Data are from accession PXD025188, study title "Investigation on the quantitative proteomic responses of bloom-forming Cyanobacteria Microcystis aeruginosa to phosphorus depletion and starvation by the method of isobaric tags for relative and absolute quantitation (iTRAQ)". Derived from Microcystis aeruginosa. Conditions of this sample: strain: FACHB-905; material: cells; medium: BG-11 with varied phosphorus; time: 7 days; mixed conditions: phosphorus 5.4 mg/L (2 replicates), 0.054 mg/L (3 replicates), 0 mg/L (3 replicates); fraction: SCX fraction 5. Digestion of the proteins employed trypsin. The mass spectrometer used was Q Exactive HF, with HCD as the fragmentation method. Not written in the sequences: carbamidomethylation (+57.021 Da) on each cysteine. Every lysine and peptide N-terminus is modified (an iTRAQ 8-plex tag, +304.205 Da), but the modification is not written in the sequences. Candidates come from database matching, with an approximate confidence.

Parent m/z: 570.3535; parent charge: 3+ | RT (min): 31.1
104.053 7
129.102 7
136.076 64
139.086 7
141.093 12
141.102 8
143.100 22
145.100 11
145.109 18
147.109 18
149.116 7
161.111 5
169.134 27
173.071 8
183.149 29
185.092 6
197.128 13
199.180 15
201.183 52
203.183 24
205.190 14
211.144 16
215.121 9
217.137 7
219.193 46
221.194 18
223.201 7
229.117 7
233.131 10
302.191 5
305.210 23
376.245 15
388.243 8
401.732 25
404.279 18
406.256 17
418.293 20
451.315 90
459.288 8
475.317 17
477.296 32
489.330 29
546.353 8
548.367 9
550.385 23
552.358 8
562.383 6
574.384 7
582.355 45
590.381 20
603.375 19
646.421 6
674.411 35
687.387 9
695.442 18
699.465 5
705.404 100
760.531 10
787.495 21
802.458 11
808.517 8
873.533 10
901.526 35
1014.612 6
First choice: TAIDPVIIMK
Assignment confidence: 0.99
Chemical formula: C64[13C]14H137N17[15N]2O20S
Error: -1.9 ppm
Intensity explained: 36%
Cleavages seen: 9 of 9
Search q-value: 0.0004
Protein: Ribose-5-phosphate isomerase A (rpiA, B0JM55)
Residues: 2-11
Protein's organism: Microcystis aeruginosa
Order not fixed by the main ion series: none
Marked peaks:
104.053 7 imm M
129.102 7 ?
136.076 64 ?
139.086 7 ?
141.093 12 ?
141.102 8 ?
143.100 22 ?
145.100 11 ?
145.109 18 ?
147.109 18 ?
149.116 7 ?
161.111 5 ?
169.134 27 ?
173.071 8 ?
183.149 29 ?
185.092 6 ?
197.128 13 ?
199.180 15 ?
201.183 52 ?
203.183 24 ?
205.190 14 ?
211.144 16 ?
215.121 9 ?
217.137 7 ?
219.193 46 ?
221.194 18 ?
223.201 7 ?
229.117 7 ?
233.131 10 ?
302.191 5 ?
305.210 23 cleaved tag
376.245 15 ?
388.243 8 ?
401.732 25 ?
404.279 18 ?
406.256 17 b1
418.293 20 ?
451.315 90 y1
459.288 8 b2-H2O
475.317 17 ?
477.296 32 b2
489.330 29 ?
546.353 8 ?
548.367 9 ?
550.385 23 ?
552.358 8 ?
562.383 6 a3
574.384 7 ?
582.355 45 y2
590.381 20 b3
603.375 19 ?
646.421 6 ?
674.411 35 ?
687.387 9 b4-H2O
695.442 18 y3
699.465 5 ?
705.404 100 b4
760.531 10 ?
787.495 21 ?
802.458 11 b5
808.517 8 y4
873.533 10 a6
901.526 35 b6
1014.612 6 b7